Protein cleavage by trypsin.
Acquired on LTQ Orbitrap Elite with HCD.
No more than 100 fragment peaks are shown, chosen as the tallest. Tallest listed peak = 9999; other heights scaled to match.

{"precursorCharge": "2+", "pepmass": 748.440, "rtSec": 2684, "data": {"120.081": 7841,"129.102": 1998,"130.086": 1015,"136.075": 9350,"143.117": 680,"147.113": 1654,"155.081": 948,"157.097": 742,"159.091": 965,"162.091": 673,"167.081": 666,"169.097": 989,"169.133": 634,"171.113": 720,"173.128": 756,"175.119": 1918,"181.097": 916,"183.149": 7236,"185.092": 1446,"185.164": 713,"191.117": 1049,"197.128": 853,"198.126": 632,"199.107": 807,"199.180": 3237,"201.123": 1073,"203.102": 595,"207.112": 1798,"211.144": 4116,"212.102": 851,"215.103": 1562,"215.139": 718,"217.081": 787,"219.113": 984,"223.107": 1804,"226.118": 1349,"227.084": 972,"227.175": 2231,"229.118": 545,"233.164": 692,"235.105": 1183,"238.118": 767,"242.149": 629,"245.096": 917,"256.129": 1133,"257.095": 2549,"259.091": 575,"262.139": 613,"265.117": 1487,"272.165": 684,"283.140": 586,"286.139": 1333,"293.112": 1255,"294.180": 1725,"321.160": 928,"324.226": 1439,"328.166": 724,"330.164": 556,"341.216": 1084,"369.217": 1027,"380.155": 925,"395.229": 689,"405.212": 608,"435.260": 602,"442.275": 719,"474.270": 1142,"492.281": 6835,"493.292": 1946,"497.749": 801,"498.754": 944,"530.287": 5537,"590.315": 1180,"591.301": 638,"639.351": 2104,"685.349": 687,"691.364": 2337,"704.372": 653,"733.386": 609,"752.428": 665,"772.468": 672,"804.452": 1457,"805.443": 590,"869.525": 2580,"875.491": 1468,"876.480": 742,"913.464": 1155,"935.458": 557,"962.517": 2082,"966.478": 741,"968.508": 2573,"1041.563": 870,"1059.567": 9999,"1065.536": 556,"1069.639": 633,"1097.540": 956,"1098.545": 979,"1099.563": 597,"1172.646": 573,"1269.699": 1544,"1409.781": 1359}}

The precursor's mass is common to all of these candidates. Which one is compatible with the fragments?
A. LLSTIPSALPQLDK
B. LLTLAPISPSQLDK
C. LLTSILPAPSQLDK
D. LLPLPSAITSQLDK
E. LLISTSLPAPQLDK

The peptide is LLPLPSAITSQLDK (D).

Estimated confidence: confident, 99%
Fragment matches:
y1 +K: 147.113
y2 +D: 262.139
y5 +SQL: 590.315
y6 +T: 691.364
y7 +I: 804.452
y8 +A: 875.491
y9 +S: 962.517
y10 +P: 1059.567
y10^2+: 530.287
y11 +L: 1172.646
y12 +P: 1269.699
b2 +LL: 227.175
b3 +P: 324.226
y1-18: 129.102
y1-17: 130.086
y10-18: 1041.563
a2: 199.180
internal-PSA-18: 238.118
internal-PSA: 256.129
internal-PLPS: 395.229